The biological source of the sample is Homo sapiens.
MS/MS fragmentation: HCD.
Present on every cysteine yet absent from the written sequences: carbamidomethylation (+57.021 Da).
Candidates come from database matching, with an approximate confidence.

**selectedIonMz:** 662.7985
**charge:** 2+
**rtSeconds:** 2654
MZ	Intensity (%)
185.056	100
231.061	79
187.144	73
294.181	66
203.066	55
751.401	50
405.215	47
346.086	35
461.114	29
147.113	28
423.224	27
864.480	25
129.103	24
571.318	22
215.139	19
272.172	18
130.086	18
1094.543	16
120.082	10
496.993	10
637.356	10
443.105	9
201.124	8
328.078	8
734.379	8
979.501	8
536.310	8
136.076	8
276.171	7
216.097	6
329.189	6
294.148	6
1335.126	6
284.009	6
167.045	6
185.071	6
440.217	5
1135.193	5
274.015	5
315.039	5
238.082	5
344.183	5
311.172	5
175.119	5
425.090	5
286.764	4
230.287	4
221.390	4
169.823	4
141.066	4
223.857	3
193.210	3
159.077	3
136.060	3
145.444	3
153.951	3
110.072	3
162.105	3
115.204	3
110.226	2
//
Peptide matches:
- DDDDLNTIEFK, 99%
Modifications: none | Formula: C56H85N13O24 | Matched intensity: 70% | Bond coverage: 9 of 10 | Source protein: Apoptosis facilitator Bcl-2-like protein 14 (BCL2L14, Q9BZR8) | Location: 15-25 | Observed mass: 1323.582 Da
Fragment assignments:
* 120.082 = imm(F)
* 129.103 = y1-H2O+
* 130.086 = y1-NH3+
* 147.113 = y1+
* 187.144 = internal-TI-CO
* 203.066 = a2+
* 215.139 = internal-TI
* 216.097 = internal-NT
* 231.061 = b2+
* 276.171 = y2-H2O+
* 294.181 = y2+
* 328.078 = b3-H2O+
* 344.183 = internal-TIE
* 346.086 = b3+
* 405.215 = y3-H2O+
* 423.224 = y3+
* 443.105 = b4-H2O+
* 461.114 = b4+
* 536.310 = y4+
* 637.356 = y5+
* 734.379 = y6-NH3+
* 751.401 = y6+
* 864.480 = y7+
* 979.501 = y8+
* 1094.543 = y9+